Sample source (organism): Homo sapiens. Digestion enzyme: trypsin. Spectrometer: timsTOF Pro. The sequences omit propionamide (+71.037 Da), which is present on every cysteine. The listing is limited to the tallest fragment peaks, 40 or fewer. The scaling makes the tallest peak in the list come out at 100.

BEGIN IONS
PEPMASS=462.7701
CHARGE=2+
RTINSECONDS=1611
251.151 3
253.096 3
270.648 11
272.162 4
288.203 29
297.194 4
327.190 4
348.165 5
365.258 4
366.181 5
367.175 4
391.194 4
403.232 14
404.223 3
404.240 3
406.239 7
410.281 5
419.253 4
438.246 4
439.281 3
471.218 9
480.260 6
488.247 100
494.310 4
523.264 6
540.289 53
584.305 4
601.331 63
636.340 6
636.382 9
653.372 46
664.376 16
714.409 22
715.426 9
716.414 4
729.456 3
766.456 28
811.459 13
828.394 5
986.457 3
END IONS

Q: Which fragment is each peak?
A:
288.203 → y(2)
403.232 → y(3)
540.289 → y(4)
270.648 → y(4)++
653.372 → y(5)
327.190 → y(5)++
766.456 → y(6)
419.253 → y(7)++
272.162 → b(3)
523.264 → y(4)-NH3
636.340 → y(5)-NH3

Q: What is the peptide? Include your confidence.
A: SALLHDLR - 0.99

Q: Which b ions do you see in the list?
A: b3.

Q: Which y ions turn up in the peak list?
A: y2, y3, y4, y5, y6 and y7.

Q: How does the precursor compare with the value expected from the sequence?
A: We calculate m/z 462.7667, so the error is +7.3 ppm.

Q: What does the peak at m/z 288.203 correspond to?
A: Identity of m/z 288.203: y(2) - the last 2 residues (LR), charge 1+.